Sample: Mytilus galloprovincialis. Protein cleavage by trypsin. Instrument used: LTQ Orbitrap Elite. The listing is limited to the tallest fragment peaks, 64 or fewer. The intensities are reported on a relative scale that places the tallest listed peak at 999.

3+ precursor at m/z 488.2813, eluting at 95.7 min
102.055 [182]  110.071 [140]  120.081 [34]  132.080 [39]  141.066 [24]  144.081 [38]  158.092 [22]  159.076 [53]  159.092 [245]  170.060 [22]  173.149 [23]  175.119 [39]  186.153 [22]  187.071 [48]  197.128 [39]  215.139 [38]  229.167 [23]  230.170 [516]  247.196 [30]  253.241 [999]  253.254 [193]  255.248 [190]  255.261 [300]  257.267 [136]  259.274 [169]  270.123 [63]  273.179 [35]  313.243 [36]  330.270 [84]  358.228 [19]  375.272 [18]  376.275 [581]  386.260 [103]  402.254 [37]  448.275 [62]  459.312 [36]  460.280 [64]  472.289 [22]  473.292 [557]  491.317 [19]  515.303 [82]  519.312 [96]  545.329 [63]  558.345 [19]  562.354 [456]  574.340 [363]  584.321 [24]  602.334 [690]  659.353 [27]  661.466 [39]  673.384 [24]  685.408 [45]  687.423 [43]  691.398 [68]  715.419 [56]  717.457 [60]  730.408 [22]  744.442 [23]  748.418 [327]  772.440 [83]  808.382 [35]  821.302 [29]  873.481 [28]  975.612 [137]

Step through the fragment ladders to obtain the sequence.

In neutral form, the 3+ precursor at m/z 488.2813 has a mass of 1461.822 Da.

The y ions, taken from the C-terminus, build up from water plus a proton (19.018):
y1 376.275: +357.257 = K(+229.16)
y2 562.354: +186.079 = W
y3 691.398: +129.044 = E
y4 748.418: +57.020 = G
Mass difference, last y ion to MH+: 714.41 = an unread stretch

From the N-terminus, the b series, with one proton (1.007) as its origin:
b2 473.292: +472.285 = a gap that fits D + K(+229.16) (order open)
b3 602.334: +129.042 = E
b4 715.419: +113.085 = L/I
b5 772.440: +57.021 = G
How far from the last b ion to MH+ minus water? 672.38 = an unread stretch

Result: {472.285}ELGEWK(tmt), incomplete where a mass is shown. Leu and Ile weigh the same, so both are written L.

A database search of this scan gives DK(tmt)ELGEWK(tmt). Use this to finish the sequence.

472.285: DK(tmt), 472.285 by calculation
Whole peptide: calculated 1461.823 Da, measured 1461.822.

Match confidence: near certain, 99%
Ions assigned: y1 +K(tmt) (376.28), y2 +W (562.35), y3 +E (691.40), y4 +G (748.42), b2 +DK(tmt) (473.29), b3 +E (602.33), b4 +L (715.42), b5 +G (772.44), y2-NH3 (545.33), y3-H2O (673.38), y4-H2O (730.41), b3-H2O (584.32), a3 (574.34), a4 (687.42), a5 (744.44), int. GE-CO (159.08), int. GE (187.07), imm. E (102.06), imm. W (159.09), intact tag (230.17)